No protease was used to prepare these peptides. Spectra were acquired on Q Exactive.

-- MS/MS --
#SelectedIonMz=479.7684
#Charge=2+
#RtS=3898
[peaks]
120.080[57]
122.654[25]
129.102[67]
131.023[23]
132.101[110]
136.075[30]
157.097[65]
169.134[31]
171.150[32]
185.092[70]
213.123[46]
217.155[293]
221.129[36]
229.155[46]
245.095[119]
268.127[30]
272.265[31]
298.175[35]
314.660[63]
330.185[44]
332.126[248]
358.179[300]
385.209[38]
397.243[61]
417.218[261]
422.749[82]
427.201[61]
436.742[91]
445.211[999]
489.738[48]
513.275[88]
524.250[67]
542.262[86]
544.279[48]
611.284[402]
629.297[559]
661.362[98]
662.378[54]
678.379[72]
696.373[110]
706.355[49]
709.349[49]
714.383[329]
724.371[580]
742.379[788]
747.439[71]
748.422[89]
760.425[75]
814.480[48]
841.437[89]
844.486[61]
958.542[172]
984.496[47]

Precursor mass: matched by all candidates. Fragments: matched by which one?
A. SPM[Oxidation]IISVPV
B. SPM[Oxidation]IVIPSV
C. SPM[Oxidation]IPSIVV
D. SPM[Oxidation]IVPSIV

C fits best. Matches among the b and y ions: 4 for A, 5 for B, 8 for C and 5 for D.

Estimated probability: 0.98
Peaks accounted for: y2 (217.155) | b2 (185.092) | b3 (332.126) | b4 (445.211) | b5 (542.262) | b6 (629.297) | b7 (742.379) | b8 (841.437) | b3-CH4SO (268.127) | b4-H2O (427.201) | b5-H2O (524.250) | b6-H2O (611.284) | b7-CH4SO (678.379) | b7-H2O (724.371) | a2 (157.097) | a4 (417.218) | a7 (714.383) | PM[Oxidation] internal (245.095) | IPS internal (298.175) | PM[Oxidation]I internal (358.179) | PSIV internal (397.243)